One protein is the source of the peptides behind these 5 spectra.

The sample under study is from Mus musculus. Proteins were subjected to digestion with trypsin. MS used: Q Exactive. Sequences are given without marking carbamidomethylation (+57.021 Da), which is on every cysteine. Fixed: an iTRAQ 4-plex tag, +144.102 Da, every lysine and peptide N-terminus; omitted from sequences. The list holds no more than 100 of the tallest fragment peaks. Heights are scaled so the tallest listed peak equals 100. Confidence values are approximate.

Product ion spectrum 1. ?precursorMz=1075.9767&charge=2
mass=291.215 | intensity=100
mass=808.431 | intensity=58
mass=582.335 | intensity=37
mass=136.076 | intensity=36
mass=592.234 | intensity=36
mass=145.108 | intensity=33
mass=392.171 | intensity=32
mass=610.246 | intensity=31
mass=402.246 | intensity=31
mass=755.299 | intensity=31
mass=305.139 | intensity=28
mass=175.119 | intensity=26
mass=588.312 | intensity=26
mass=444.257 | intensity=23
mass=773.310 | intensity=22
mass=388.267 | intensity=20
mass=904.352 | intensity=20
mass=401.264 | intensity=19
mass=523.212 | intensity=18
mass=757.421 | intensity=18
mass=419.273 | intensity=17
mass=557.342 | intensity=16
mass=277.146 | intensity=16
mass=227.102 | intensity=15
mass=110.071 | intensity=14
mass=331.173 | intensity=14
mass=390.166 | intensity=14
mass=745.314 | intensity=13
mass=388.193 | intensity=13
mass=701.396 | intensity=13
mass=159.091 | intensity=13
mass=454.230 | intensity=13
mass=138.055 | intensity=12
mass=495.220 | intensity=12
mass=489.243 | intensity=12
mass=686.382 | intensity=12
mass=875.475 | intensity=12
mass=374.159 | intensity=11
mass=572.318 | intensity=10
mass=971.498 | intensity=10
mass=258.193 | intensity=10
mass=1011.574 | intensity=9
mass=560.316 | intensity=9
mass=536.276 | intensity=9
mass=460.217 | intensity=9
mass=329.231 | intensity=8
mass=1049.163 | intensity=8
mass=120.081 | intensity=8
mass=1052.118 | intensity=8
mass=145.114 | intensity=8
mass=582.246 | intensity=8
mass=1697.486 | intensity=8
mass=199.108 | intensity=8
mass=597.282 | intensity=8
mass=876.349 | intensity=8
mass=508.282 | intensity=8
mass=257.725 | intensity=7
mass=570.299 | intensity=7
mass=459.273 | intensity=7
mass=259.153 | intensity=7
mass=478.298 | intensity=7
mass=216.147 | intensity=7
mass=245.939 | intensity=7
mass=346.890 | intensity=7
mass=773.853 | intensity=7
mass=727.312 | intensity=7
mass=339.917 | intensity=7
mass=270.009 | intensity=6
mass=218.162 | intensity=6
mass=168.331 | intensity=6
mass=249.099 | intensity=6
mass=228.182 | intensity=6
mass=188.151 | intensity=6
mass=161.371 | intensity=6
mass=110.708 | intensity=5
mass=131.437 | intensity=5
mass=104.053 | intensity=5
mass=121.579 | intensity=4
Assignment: CSMSYMFEYPEYQK
Estimated confidence: firm, 99%
Annotation: imm M 104.053 | imm F 120.081 | imm Y 136.076 | intact tag 145.108 | int. PE-CO 199.108 | int. PE 227.102 | a1 277.146 | y1 291.215 | b1 305.139 | b2-H2O 374.159 | int. EYP 390.166 | b2 392.171 | y2-H2O 401.264 | y2-NH3 402.246 | y2 419.273 | a3 495.220 | b3 523.212 | a4 582.246 | y3 582.335 | b4-H2O 592.234 | b4 610.246 | a5 745.314 | b5-H2O 755.299 | b5 773.310 | y5 808.431 | a6 876.349 | b6 904.352 | y6 971.498

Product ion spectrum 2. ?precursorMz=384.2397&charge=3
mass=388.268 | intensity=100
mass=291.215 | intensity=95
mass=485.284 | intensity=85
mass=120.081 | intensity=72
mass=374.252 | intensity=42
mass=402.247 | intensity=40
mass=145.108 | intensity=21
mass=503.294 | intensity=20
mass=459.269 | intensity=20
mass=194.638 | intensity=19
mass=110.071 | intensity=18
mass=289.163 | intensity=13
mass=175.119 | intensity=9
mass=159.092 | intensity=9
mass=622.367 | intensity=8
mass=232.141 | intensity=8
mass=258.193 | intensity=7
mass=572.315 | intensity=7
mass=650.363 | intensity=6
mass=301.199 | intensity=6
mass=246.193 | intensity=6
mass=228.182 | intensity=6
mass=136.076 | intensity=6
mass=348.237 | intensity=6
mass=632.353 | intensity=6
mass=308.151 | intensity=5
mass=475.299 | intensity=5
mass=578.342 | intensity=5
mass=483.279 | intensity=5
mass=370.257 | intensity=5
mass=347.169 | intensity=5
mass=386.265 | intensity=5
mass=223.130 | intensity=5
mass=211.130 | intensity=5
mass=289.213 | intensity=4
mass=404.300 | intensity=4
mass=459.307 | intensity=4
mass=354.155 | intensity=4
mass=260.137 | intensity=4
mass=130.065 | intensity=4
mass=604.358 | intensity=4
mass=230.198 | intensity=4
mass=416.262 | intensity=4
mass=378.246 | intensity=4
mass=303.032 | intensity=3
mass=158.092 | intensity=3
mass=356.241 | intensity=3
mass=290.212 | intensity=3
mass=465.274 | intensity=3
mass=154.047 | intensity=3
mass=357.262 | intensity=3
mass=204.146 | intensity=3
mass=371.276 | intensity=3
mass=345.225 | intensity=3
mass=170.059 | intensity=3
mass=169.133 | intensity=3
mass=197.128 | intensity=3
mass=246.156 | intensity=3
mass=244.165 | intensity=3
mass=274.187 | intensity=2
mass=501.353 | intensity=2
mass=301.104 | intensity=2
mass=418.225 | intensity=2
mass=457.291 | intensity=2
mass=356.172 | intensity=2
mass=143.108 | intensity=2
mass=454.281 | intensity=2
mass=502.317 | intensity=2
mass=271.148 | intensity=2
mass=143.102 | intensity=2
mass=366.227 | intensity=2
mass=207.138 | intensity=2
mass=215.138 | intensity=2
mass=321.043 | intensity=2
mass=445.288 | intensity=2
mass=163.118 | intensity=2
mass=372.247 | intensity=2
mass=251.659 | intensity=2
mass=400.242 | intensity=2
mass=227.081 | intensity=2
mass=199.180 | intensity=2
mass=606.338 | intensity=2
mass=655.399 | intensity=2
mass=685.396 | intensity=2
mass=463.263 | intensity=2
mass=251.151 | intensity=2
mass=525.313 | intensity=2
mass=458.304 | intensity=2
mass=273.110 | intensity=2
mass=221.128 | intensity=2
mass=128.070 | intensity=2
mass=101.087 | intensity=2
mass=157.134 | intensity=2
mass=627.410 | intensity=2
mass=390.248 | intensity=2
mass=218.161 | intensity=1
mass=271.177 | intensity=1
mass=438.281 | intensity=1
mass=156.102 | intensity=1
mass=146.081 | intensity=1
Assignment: SGLTFLPK
Estimated confidence: firm, 99%
Annotation: imm F 120.081 | intact tag 145.108 | y2^2+ 194.638 | int. LT-H2O 197.128 | a1 204.146 | int. LT 215.138 | b1 232.141 | y1-NH3 274.187 | b2 289.163 | y1 291.215 | y2-H2O 370.257 | a3 374.252 | y2 388.268 | b3 402.247 | a4 475.299 | b4-H2O 485.284 | y3 501.353 | b4 503.294 | a5 622.367 | b5-H2O 632.353 | b5 650.363

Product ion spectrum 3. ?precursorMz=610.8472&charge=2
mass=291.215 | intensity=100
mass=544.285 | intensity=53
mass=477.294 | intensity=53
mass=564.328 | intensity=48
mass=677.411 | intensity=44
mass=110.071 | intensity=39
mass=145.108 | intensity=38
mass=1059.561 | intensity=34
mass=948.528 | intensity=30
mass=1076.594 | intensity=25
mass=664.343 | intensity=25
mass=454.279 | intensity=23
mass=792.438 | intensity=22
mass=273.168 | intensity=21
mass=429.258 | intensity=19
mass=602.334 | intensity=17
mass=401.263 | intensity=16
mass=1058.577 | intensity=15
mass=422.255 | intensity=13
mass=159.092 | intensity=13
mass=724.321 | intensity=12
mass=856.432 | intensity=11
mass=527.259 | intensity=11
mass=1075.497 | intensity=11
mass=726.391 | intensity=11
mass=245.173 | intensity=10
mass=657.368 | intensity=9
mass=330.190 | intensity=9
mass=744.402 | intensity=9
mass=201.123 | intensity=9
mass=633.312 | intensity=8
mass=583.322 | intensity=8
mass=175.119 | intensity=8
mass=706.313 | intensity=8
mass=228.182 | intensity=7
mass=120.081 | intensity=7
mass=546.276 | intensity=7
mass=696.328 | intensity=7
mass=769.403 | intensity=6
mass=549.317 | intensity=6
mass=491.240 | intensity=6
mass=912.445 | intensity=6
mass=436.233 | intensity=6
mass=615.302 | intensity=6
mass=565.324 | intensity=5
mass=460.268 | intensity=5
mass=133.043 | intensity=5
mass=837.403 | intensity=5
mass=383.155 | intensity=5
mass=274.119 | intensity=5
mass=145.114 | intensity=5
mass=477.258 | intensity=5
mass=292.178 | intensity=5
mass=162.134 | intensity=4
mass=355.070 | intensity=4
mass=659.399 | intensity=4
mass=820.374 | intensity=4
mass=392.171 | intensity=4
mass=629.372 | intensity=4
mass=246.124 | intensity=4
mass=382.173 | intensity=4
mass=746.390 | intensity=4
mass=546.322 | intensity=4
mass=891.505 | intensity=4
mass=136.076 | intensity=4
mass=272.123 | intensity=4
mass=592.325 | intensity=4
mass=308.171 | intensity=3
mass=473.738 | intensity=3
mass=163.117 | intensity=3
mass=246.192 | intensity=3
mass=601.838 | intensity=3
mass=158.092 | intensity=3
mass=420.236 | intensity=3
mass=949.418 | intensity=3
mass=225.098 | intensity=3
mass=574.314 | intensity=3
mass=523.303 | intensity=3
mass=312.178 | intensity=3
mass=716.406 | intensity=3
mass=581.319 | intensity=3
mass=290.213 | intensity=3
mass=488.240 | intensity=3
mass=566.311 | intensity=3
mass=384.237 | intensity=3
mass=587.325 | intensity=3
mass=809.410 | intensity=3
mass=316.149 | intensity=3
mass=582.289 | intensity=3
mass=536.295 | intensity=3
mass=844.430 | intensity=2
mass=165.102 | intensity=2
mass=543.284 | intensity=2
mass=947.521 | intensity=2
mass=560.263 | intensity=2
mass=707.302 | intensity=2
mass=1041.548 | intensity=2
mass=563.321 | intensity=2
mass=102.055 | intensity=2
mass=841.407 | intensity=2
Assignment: QGVDLSWK
Estimated confidence: firm, 99%
Annotation: intact tag 145.108 | imm W 159.092 | int. LS 201.123 | a1 245.173 | int. SW-CO 246.124 | int. GVD 272.123 | b1 273.168 | int. SW 274.119 | y1 291.215 | b2-H2O 312.178 | int. DLS 316.149 | b2 330.190 | a3 401.263 | b3 429.258 | y2-NH3 460.268 | y2 477.294 | b4-NH3 527.259 | b4 544.285 | y3 564.328 | precursor-H2O^2+ 601.838 | precursor-NH3^2+ 602.334 | a5 629.372 | b5 657.368 | y4-H2O 659.399 | y4 677.411 | a6 716.406 | b6-H2O 726.391 | b6 744.402 | y5 792.438 | y6 891.505 | y7 948.528

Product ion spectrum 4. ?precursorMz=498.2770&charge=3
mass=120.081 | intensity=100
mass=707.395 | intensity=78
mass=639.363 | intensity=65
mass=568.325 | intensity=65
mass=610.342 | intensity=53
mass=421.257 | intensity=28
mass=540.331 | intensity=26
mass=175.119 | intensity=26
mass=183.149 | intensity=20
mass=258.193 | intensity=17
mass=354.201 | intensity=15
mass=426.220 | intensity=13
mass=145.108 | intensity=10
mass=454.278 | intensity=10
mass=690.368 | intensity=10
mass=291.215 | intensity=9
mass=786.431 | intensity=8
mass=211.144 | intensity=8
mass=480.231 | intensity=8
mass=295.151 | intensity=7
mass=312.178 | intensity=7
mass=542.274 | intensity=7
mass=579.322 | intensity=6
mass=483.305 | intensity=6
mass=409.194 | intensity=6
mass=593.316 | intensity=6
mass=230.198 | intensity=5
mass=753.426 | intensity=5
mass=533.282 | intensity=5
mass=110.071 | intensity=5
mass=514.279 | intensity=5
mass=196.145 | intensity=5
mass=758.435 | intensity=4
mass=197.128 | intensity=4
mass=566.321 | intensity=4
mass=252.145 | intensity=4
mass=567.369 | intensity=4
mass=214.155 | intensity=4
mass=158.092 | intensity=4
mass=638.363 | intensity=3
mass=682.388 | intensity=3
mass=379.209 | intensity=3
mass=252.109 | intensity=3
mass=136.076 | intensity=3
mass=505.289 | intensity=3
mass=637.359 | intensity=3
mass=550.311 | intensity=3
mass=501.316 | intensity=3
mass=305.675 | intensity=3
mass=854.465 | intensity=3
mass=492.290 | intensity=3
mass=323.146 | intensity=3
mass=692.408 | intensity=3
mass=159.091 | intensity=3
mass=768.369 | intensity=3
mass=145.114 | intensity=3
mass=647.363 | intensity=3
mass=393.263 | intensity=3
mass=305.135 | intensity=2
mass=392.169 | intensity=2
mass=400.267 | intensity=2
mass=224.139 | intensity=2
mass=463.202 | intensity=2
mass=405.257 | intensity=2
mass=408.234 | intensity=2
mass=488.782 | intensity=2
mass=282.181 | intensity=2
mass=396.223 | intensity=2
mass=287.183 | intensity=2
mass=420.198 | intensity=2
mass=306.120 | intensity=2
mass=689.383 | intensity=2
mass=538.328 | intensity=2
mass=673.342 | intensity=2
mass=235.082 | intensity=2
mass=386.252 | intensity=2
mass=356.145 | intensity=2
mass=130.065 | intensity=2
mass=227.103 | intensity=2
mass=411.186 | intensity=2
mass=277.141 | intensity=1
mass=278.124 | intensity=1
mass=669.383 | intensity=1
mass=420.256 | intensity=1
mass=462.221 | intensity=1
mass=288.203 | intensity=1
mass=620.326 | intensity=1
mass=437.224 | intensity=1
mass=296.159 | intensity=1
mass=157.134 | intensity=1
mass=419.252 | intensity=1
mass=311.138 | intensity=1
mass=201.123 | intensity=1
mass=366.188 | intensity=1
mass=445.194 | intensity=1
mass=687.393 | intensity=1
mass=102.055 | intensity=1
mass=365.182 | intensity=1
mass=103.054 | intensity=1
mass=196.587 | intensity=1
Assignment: IYFAFPLANHR
Estimated confidence: firm, 99%
Annotation: imm H 110.071 | imm F 120.081 | imm Y 136.076 | intact tag 145.108 | y1-NH3 158.092 | y1 175.119 | int. PL-CO 183.149 | int. PL 211.144 | a1 230.198 | int. NH 252.109 | b1 258.193 | int. PLA 282.181 | y2-NH3 295.151 | y5^2+ 305.675 | int. YF 311.138 | y2 312.178 | int. ANH 323.146 | y6^2+ 354.201 | a2 393.263 | int. PLAN 396.223 | y3-NH3 409.194 | b2 421.257 | y3 426.220 | y4-NH3 480.231 | int. PLANH 533.282 | a3 540.331 | b3-H2O 550.311 | b3 568.325 | y5-NH3 593.316 | y5 610.342 | b4 639.363 | y6-NH3 690.368 | y6 707.395 | a5 758.435 | b5 786.431 | y7 854.465

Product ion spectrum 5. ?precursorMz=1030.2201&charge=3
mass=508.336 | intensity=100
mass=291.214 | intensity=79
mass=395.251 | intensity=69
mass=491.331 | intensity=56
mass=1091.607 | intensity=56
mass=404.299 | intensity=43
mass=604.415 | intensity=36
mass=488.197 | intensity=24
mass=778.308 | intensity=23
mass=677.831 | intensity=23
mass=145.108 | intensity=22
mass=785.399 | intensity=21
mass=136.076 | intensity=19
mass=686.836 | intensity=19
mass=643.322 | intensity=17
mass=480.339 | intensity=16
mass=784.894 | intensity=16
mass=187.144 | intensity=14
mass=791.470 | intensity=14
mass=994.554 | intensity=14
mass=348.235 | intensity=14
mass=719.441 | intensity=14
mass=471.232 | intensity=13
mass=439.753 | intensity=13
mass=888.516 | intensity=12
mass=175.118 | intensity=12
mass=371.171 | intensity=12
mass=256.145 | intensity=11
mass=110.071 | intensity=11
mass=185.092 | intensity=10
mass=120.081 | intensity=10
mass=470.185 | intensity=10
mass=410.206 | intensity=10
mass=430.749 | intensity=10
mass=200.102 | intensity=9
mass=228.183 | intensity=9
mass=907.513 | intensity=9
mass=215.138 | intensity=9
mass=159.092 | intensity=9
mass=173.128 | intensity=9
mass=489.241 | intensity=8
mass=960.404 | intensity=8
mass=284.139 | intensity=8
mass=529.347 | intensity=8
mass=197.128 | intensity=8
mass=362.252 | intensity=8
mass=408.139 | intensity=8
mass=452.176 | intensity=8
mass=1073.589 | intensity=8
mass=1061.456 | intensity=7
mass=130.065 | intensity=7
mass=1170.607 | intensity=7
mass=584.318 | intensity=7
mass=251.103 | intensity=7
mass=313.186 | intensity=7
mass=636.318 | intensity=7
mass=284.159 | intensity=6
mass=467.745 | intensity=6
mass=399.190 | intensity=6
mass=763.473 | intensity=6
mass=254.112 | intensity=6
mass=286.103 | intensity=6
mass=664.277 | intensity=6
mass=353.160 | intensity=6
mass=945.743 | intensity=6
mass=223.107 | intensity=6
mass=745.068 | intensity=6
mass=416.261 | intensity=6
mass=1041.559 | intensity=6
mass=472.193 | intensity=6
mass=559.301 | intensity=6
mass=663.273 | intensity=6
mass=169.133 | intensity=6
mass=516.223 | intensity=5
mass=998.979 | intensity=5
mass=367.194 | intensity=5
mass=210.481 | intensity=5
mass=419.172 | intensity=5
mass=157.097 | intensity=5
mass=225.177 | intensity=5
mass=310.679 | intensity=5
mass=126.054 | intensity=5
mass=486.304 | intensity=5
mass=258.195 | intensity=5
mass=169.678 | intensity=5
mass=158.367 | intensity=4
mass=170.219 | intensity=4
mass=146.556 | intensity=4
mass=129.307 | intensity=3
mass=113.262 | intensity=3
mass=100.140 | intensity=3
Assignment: LHIPWSYEDSLTIAQVPSSTDISLK
Estimated confidence: firm, 99%
Annotation: imm H 110.071 | imm Y 136.076 | intact tag 145.108 | int. PS-CO 157.097 | imm W 159.092 | int. VP-CO 169.133 | int. PS 185.092 | int. LT-CO 187.144 | int. VP 197.128 | int. AQ 200.102 | int. LT 215.138 | int. SY-CO 223.107 | int. SY 251.103 | int. PW-CO 256.145 | b1 258.195 | int. PW 284.139 | int. VPS 284.159 | y1 291.214 | int. IAQ 313.186 | int. PWS-H2O 353.160 | int. PWS 371.171 | b2 395.251 | y2 404.299 | int. YED 408.139 | b6-H2O^2+ 430.749 | b6^2+ 439.753 | a3 480.339 | int. PSSTD 488.197 | y3 491.331 | b3 508.336 | y4 604.415 | b9^2+ 643.322 | int. PWSYE 663.273 | b10-H2O^2+ 677.831 | b10^2+ 686.836 | y5 719.441 | a5 763.473 | int. PWSYED 778.308 | b12-H2O^2+ 784.894 | b12-H2O^2+ isotope 785.399 | b5 791.470 | y7 907.513 | y8 994.554 | b7 1041.559 | y9-H2O 1073.589 | y9 1091.607 | b8 1170.607

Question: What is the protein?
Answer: GPI inositol-deacylase (Pgap1, Q3UUQ7).

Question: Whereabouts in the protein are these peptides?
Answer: CSMSYMFEYPEYQK (37-50), SGLTFLPK (251-258), IYFAFPLANHR (368-378), QGVDLSWK (409-416), LHIPWSYEDSLTIAQVPSSTDISLK (526-550).

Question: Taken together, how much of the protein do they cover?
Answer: Of 922 residues, they cover 66 (7%).